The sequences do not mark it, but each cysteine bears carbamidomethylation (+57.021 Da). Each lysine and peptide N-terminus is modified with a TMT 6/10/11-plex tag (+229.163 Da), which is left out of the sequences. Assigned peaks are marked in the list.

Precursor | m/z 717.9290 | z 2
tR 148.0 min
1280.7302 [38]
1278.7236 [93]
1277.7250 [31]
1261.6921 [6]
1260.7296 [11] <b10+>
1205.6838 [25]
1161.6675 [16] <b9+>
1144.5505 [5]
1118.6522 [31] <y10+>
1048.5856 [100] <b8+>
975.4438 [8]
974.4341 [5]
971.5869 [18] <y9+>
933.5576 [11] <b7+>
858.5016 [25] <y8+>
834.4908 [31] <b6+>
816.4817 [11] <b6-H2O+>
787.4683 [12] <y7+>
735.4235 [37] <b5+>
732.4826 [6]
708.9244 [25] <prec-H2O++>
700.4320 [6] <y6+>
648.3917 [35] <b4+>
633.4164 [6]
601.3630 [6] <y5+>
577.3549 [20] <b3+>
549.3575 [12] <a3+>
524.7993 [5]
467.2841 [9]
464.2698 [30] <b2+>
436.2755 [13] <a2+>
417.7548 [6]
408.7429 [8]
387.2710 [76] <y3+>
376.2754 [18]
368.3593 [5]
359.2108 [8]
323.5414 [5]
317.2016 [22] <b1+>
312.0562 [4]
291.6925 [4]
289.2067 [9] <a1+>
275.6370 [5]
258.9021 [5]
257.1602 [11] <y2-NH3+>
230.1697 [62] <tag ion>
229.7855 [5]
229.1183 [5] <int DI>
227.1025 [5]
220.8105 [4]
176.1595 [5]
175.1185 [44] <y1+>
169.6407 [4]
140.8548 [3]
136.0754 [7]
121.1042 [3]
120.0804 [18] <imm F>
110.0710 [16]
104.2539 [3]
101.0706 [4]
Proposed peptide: SFLASVVDIVR
Confidence: very high, 99%
Next best: n/a
Modifications: only the fixed ones | Molecular formula: C63[13C]4H112N15[15N]O18 | Calculated monoisotopic mass: 1433.8445 Da | Error: -0.7 ppm | Intensity explained: 66% | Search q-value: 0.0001 | Source protein: Pyridoxal kinase (PDXK, A0ABI7XNQ4) | Protein's organism: Felis catus | Order taken from the database: none

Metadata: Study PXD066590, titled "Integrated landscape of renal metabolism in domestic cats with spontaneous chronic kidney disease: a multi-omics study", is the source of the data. The sample was prepared from Felis catus. Recorded for this sample: material: kidney medulla. Enzyme used for proteolysis: trypsin. Recorded on Orbitrap Fusion Lumos.